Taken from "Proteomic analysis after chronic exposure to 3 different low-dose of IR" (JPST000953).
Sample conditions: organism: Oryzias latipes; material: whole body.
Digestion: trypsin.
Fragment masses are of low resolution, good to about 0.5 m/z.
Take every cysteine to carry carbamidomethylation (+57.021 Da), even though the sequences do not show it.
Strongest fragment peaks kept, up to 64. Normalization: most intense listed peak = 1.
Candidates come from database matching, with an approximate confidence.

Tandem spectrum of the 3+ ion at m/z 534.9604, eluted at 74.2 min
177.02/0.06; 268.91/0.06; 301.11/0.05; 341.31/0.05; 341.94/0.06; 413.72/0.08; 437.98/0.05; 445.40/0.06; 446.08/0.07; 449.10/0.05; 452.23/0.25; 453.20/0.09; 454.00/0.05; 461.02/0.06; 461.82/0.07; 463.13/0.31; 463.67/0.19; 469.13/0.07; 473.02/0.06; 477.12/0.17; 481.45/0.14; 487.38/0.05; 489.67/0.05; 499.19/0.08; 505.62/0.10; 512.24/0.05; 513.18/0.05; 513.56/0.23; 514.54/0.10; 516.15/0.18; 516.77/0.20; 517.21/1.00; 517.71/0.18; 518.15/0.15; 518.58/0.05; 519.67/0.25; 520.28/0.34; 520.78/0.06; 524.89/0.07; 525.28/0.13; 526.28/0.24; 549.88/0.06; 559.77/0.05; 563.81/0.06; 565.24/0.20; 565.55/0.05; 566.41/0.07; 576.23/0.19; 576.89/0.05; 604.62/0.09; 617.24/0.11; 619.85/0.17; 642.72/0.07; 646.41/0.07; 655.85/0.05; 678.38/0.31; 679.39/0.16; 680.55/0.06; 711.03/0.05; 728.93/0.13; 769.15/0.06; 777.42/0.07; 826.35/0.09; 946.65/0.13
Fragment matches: 452.23: y4+, 565.24: y5+ +L, 678.38: y6+ +I, 777.42: y7+ +V, 559.77: y10++ +PED, 617.24: y11++ +D, 826.35: b8+, 413.72: b8++, 463.13: b9++ +V, 519.67: b10++ +I, 576.23: b11++ +L, 619.85: b12++ +S, 728.93: b14++ +AF, 453.20: y4+ 13C, 679.39: y6+ 13C
Call: LKGADPEDVILSAFK
Est. probability: 0.99
Other possibilities: n/a
PTMs: none; Precursor mass error: -4.4 ppm; Matched intensity: 31%; Order taken from the database: L1-A4, P6-D8, A13-F14